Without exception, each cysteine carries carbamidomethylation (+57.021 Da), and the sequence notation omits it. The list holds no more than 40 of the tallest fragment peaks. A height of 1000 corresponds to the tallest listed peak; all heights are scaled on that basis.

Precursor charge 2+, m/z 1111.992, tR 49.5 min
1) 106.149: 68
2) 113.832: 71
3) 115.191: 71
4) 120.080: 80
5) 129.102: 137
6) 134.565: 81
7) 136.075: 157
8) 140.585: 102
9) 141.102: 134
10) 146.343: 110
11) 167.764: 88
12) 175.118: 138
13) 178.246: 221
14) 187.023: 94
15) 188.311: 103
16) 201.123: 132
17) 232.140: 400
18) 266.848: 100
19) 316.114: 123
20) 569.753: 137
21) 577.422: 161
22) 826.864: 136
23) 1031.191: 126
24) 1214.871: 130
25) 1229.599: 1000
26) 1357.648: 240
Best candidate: AEDYNSWQPYQAYFLDGR (0.90)
Chemical formula: C102H135N25O32
Theoretical neutral mass: 2221.9705 Da
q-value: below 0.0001
Order not shown by the fragments: A1-D3, Y4-W7, P9-D16
What each peak is: {"imm(F)": 120.080, "imm(Y)": 136.075, "y1": 175.118, "y2": 232.140, "b3": 316.114, "y10": 1229.599, "y11": 1357.648}

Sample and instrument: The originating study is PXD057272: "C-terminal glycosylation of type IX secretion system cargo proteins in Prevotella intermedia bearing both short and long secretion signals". Sample from Prevotella intermedia ATCC 25611 = DSM 20706. Sample conditions: strain: ATCC 25611; medium: brain-heart infusion and tryptic soy broth with hemin, vitamin K and cysteine; time: 24 h growth. Digestion of the proteins employed trypsin. Instrument | Orbitrap Fusion Lumos.